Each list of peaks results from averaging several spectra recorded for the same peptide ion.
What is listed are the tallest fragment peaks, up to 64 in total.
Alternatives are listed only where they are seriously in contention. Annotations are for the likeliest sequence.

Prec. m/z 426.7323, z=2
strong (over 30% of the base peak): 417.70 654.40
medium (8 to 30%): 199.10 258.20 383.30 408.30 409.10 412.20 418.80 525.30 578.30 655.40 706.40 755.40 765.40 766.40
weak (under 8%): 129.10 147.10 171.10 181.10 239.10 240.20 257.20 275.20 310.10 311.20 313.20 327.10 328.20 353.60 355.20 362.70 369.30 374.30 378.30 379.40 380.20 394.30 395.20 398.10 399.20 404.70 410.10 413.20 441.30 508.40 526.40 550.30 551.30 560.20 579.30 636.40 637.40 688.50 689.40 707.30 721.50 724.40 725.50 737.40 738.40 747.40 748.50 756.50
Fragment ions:
147.10: y1 +K
275.20: y2 +Q
412.20: y3 +H
525.30: y4 +I
654.40: y5 +E
755.40: y6 +T
199.10: b2 +PT
328.20: b3 +E
441.30: b4 +I
578.30: b5 +H
706.40: b6 +Q
129.10: y1-H2O
257.20: y2-H2O
258.20: y2-NH3
636.40: y5-H2O
737.40: y6-H2O
181.10: b2-H2O
310.10: b3-H2O
560.20: b5-H2O
689.40: b6-NH3
171.10: a2
550.30: a5
417.70: precursor-H2O(2+)
526.40: y4 iso1
579.30: b5 iso1
655.40: y5 iso1
707.30: b6 iso1
756.50: y6 iso1
Interpretation: PTEIHQK
Confidence: 99%
Chemical formula: C37H61N11O12; Theoretical neutral mass: 851.4501 Da; Backbone bonds with an ion: 6 of 6; Organism: Rattus norvegicus

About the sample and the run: Taxon: Rattus norvegicus. Fragmentation used: CID. Fragment m/z values are accurate only to about 0.5.